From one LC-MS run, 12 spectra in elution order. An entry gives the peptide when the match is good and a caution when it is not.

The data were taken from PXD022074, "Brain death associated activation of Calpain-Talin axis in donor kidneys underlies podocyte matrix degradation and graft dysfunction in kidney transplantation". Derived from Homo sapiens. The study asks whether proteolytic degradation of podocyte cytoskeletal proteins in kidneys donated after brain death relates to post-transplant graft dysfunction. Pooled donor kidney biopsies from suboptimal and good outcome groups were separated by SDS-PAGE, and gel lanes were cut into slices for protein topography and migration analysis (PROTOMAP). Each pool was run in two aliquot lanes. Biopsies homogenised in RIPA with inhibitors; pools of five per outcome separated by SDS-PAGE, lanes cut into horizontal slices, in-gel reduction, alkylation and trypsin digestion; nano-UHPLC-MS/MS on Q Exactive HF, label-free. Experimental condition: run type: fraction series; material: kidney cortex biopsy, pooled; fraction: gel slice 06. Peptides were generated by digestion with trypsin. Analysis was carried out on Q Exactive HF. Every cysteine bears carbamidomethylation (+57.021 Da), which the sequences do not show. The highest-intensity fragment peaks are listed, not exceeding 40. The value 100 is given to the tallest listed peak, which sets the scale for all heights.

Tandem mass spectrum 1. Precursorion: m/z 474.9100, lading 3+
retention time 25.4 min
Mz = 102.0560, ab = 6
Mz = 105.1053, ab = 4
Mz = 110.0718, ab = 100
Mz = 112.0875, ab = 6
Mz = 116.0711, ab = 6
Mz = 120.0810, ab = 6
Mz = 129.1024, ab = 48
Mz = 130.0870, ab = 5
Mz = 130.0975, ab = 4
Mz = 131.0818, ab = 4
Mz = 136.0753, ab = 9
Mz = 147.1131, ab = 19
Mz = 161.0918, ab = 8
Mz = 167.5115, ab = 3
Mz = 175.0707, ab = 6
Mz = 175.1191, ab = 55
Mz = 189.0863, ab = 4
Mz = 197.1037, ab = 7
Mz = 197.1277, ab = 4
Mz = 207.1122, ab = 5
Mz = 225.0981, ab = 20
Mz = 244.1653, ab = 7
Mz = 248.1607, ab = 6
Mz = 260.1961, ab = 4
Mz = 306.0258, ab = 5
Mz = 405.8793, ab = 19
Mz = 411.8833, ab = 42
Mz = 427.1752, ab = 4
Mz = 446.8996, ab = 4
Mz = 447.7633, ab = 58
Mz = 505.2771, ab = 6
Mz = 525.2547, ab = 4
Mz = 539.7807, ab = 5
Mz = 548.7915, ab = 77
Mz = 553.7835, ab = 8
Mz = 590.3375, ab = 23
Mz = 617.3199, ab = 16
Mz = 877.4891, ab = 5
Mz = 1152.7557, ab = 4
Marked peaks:
ion	m/z
y1+ +R	175.1191
y7++	447.7633
y8++ +D	505.2771
y9++ +S	548.7915
y10++ +H	617.3199
y10+++	411.8833
b2+ +TS	189.0863
y4-NH3+	590.3375
y7-NH3+	877.4891
y9-H2O++	539.7807
a2+	161.0918
internal SS	175.0707
internal SH-CO	197.1037
internal SH	225.0981
immonium H	110.0718
immonium R-NH3	112.0875
immonium Y	136.0753
Likeliest peptide: TSHSDSSIYLRR via the M+1 peak [90%]
Calculated monoisotopic mass: 1420.7059 Da | Bonds covered: 5 of 11 | Observed mass: 1421.708 Da (M+1 peak)

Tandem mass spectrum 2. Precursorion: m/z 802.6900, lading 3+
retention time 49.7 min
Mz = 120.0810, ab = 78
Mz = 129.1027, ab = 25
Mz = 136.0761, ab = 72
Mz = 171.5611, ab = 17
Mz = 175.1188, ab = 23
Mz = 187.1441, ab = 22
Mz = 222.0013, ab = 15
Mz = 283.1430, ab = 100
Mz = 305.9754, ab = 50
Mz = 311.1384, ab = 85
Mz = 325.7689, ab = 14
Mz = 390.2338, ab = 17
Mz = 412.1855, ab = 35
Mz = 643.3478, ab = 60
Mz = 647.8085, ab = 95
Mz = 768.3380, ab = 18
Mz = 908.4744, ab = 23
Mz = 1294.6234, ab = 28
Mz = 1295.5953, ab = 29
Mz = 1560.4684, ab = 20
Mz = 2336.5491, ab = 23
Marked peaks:
ion	m/z
y1+ +R	175.1188
y7+	643.3478
y10+ +GHA	908.4744
y14++	647.8085
b2+ +FY	311.1384
b3+ +T	412.1855
y16-NH3++	768.3380
a2+	283.1430
immonium F	120.0810
immonium Y	136.0761
Likeliest peptide: FYTMYFEEPDSSGHAGGPVSAR via the M+1 peak [90%]
Calculated monoisotopic mass: 2404.0430 Da | Bonds covered: 6 of 21 | Observed mass: 2405.048 Da (M+1 peak)

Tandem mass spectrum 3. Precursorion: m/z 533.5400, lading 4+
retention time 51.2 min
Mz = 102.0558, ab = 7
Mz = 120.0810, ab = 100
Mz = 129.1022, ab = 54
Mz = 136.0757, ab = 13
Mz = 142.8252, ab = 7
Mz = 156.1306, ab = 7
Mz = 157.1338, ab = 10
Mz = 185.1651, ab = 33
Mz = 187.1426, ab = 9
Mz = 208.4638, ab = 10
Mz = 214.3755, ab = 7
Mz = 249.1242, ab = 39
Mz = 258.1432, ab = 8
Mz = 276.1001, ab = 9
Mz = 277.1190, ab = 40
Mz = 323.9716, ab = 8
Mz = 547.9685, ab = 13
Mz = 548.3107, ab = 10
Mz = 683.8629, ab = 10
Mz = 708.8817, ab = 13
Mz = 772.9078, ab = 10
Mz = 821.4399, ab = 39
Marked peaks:
ion	m/z
y12++	708.8817
y13++ +Q	772.9078
y14++ +P	821.4399
y14+++	547.9685
b2+ +FE	277.1190
y1-H2O+	129.1022
y2-H2O+	258.1432
a2+	249.1242
immonium E	102.0558
immonium F	120.0810
Likeliest peptide: FEVIPQSIRLEDLKADEK via the M+1 peak [60%] / something else [40%]
Observed mass: 2130.131 Da (M+1 peak)

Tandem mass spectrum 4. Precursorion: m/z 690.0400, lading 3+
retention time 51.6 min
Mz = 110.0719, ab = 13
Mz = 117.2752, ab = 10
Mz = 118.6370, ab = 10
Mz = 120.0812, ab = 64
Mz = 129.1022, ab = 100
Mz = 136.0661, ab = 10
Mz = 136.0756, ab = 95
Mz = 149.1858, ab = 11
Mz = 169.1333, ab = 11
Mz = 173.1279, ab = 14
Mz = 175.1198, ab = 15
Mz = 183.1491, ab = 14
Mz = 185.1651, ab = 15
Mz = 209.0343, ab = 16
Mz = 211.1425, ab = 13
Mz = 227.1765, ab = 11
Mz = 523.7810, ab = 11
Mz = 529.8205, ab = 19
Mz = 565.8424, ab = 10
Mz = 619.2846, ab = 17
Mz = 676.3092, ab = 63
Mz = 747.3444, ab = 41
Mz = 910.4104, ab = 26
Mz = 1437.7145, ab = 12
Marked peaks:
ion	m/z
y5+	619.2846
y6+ +G	676.3092
y7+ +A	747.3444
y8+ +Y	910.4104
b9++	529.8205
y1-H2O+	129.1022
internal PL-CO	183.1491
internal PL	211.1425
internal LL	227.1765
immonium Y	136.0756
Likeliest peptide: SKKYPLLLDVYAGPCSQK via the M+1 peak [90%]
Calculated monoisotopic mass: 2066.0870 Da | Bonds covered: 5 of 17 | Observed mass: 2067.098 Da (M+1 peak)

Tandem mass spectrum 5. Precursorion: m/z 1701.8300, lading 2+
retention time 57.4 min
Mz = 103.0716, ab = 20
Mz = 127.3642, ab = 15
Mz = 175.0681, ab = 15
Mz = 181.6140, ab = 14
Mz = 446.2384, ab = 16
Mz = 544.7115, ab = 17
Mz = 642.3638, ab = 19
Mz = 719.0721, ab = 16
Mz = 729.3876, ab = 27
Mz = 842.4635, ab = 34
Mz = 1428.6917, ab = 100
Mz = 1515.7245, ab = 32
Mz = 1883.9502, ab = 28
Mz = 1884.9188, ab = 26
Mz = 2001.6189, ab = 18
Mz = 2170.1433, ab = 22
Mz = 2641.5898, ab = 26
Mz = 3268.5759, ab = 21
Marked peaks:
ion	m/z
y4+	446.2384
y6+ +PV	642.3638
y7+ +S	729.3876
y8+ +I	842.4635
y14+	1428.6917
y15+ +S	1515.7245
y19+	1883.9502
b2+ +SS	175.0681
Likeliest peptide: SSPGLYTSPGQDSLQPTAVSPPYGGDISPVSPSR via the M+1 peak [55%] / something else [45%]
Observed mass: 3401.645 Da (M+1 peak)

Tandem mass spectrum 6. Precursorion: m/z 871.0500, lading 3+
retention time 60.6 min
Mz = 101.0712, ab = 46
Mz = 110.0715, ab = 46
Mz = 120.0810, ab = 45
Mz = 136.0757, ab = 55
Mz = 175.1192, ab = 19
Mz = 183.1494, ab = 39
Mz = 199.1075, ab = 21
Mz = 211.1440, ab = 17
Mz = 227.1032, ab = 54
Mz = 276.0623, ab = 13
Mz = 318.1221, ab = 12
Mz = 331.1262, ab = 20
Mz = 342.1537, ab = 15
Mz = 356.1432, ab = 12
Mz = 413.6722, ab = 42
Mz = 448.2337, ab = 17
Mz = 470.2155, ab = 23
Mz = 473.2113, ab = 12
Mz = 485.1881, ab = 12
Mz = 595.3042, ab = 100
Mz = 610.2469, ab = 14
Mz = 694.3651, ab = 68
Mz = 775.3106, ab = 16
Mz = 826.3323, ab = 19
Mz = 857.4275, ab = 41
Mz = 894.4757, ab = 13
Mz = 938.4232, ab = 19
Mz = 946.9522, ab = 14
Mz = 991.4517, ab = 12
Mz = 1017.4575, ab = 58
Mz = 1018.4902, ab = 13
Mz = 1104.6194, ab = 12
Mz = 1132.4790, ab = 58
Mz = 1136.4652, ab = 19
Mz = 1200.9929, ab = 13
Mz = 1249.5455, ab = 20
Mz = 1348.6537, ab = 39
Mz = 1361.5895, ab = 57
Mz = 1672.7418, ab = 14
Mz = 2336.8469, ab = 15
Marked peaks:
ion	m/z
y1+ +R	175.1192
y3+ +LC	448.2337
y4+ +F	595.3042
y5+ +V	694.3651
y6+ +Y	857.4275
y7+ +C	1017.4575
y8+ +D	1132.4790
y10+ +TQ	1361.5895
b2+ +LP	211.1440
b8++	470.2155
b10+ +FY	1249.5455
y2-NH3+	318.1221
a2+	183.1494
internal PE-CO	199.1075
internal PE	227.1032
internal DC	276.0623
internal FGH	342.1537
internal PEE	356.1432
internal PEEE	485.1881
immonium Q	101.0712
immonium H	110.0715
immonium F	120.0810
immonium Y	136.0757
Likeliest peptide: LPEEEFGHFYTQDCYVFLCR via the M+1 peak [70%] / LPEEEFGHFYTQ(deam)DCYVFLCR [10%] / something else [20%]
The 1 Da shift has two readings: isotope or deamidation.
Observed mass: 2610.128 Da (M+1 peak)

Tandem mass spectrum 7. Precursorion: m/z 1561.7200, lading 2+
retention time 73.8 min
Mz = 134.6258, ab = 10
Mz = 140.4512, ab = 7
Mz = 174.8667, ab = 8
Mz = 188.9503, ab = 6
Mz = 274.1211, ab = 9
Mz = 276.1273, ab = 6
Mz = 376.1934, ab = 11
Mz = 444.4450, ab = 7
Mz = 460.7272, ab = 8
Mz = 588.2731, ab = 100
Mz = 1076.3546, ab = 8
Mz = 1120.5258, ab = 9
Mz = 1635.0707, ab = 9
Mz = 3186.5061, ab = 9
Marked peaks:
ion	m/z
y3+ +NSR	376.1934
y5+ +PD	588.2731
y10+	1120.5258
b2+ +LC	274.1211
Likeliest peptide: LCYFTLPFGESQVAICDGNFTIPDNSR via the M+1 peak [50%] / LCYFTLPFGESQ(deam)VAICDGNFTIPDNSR [5%] / something else [45%]
The 1 Da shift has two readings: isotope or deamidation.
Observed mass: 3121.425 Da (M+1 peak)

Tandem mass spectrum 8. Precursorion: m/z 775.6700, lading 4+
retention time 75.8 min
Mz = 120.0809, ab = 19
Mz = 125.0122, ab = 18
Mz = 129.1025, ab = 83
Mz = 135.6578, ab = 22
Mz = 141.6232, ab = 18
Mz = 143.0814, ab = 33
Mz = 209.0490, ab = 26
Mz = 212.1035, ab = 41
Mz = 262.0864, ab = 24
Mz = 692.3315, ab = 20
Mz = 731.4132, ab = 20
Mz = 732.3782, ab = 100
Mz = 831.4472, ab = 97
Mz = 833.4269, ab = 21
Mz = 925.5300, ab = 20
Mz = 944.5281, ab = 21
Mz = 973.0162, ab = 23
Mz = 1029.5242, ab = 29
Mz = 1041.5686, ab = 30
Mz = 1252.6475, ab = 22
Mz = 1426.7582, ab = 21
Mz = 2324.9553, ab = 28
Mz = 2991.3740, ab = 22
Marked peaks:
ion	m/z
y6+	732.3782
y7+ +V	831.4472
y8+ +L	944.5281
y9+ +P	1041.5686
b9+	925.5300
b19++	1029.5242
internal PN	212.1035
internal PHLDQT	692.3315
immonium F	120.0809
Likeliest peptide: AKLAEVLEAVMPHLDQTPNPLVSSVFHR via the M+1 peak [55%] / something else [45%]
Observed mass: 3098.651 Da (M+1 peak)

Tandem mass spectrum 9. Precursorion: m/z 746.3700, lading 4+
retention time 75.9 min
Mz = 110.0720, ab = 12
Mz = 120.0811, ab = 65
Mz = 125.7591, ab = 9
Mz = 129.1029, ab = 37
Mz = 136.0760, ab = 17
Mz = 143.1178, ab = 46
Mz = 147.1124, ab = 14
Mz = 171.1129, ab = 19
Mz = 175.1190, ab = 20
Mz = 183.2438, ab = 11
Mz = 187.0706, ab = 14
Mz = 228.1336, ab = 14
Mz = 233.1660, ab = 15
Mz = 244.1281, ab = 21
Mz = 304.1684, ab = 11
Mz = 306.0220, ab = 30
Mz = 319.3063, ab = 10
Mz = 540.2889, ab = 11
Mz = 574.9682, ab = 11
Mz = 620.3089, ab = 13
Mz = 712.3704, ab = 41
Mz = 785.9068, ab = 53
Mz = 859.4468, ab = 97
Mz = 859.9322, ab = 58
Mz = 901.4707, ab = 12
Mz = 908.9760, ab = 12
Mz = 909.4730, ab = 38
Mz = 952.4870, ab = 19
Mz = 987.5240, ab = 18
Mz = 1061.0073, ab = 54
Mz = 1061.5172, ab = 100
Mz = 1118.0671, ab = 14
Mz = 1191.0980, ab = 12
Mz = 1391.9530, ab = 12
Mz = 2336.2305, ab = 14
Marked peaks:
ion	m/z
y1+ +R	175.1190
y9+	987.5240
y11++ +HD	620.3089
y13++ +AI	712.3704
y14++ +F	785.9068
y15++ +F	859.4468
y16++ +V	908.9760
y17++ +S	952.4870
y19++ +GC	1061.0073
y21++ +FL	1191.0980
b2+ +GL	171.1129
b3+ +G	228.1336
a2+	143.1178
internal GE	187.0706
internal SGV	244.1281
immonium H	110.0720
immonium F	120.0811
y16++ isotope	909.4730
y19++ isotope	1061.5172
Likeliest peptide: GLGESGVFLGCSVFFAIHDAVSAARQER via the M+2 peak [90%]
Calculated monoisotopic mass: 2979.4661 Da | Bonds covered: 12 of 27 | Observed mass: 2981.451 Da (M+2 peak)

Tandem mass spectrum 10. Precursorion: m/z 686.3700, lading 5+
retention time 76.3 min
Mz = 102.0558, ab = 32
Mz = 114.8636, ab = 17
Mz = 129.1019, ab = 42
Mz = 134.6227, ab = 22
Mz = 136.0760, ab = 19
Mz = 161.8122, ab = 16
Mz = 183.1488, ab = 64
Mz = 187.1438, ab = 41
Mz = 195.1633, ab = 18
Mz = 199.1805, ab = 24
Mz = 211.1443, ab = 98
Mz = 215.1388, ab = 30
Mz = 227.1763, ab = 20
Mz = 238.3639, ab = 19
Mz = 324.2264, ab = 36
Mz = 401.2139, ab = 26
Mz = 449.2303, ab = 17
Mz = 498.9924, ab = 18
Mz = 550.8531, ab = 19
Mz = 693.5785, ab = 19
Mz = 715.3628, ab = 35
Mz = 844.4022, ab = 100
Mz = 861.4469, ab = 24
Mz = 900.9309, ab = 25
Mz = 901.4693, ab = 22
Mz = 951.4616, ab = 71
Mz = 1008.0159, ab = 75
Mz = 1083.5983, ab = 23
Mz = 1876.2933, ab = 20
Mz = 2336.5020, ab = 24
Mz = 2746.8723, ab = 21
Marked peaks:
ion	m/z
y3+ +PER	401.2139
y12++	715.3628
y14++ +EE	844.4022
y15++ +I	900.9309
y16++ +T	951.4616
y17++ +L	1008.0159
b2-NH3+	211.1443
b3-NH3+	324.2264
internal LT-CO	187.1438
internal LI-CO	199.1805
internal LT	215.1388
internal LI	227.1763
immonium E	102.0558
immonium Y	136.0760
Likeliest peptide: VKIVYQDLEPLILTIEESIQHNSSFKPER via the M+2 peak [45%] / VKIVYQ(deam)DLEPLILTIEESIQHNSSFKPER via the M+1 peak [10%] / something else [45%]
The 1 Da shift has two readings: isotope or deamidation.
Observed mass: 3426.814 Da (M+2 peak)

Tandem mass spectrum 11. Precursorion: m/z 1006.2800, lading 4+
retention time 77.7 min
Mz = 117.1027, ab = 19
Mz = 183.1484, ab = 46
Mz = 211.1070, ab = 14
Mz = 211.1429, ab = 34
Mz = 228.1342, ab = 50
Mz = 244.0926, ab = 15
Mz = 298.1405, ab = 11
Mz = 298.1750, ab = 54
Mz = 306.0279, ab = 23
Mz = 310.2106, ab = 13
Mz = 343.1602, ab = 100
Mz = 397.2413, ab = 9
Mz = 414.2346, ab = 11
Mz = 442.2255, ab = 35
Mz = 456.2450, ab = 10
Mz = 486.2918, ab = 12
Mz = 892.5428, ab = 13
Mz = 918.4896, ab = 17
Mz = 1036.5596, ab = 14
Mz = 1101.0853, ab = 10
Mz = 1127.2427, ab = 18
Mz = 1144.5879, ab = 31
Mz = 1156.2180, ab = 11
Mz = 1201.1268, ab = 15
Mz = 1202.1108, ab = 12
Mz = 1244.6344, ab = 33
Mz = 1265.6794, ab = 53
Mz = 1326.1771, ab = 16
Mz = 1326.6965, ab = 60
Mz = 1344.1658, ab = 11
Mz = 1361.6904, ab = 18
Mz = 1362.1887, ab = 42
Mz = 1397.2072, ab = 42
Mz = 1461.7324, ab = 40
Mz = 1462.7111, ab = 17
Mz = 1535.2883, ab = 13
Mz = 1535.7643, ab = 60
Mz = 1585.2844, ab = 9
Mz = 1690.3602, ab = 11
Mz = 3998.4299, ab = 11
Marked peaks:
ion	m/z
y8+	892.5428
y16++	918.4896
y18++ +HV	1036.5596
y19++ +E	1101.0853
y20++ +S	1144.5879
y21++ +L	1201.1268
y22++ +S	1244.6344
y23++ +Y	1326.1771
y24++ +A	1361.6904
y25++ +A	1397.2072
y26++ +E	1461.7324
y27++ +F	1535.2883
b2+ +VQ	228.1342
b3+ +D	343.1602
b4+ +V	442.2255
b2-NH3+	211.1070
a4+	414.2346
internal PI-CO	183.1484
internal PI	211.1429
internal QD	244.0926
internal ISP	298.1750
internal PIV	310.2106
internal VISP	397.2413
internal QDVI	456.2450
y24++ isotope	1362.1887
Likeliest peptide: VQDVISPIVFEAAYSLSEHVTGEEERELPPLTPVLR via the M+2 peak [90%]
Calculated monoisotopic mass: 4019.0892 Da | Bonds covered: 15 of 35 | Observed mass: 4021.091 Da (M+2 peak)

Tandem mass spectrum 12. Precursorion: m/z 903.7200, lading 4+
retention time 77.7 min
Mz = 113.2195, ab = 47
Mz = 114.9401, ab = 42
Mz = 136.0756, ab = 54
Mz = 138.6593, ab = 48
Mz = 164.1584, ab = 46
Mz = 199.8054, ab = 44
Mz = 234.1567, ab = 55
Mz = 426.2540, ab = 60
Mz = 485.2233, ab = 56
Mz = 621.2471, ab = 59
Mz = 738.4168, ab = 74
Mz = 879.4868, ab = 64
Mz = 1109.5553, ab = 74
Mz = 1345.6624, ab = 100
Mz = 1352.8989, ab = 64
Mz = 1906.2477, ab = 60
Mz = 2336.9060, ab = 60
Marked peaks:
ion	m/z
y16++	879.4868
y20++	1109.5553
b7+	738.4168
Likeliest peptide: QNVVPTVLALGSDVDMDVLTTLSLGDRAAVFHEK via the M+1 peak [55%] / something else [45%]
Observed mass: 3610.851 Da (M+1 peak)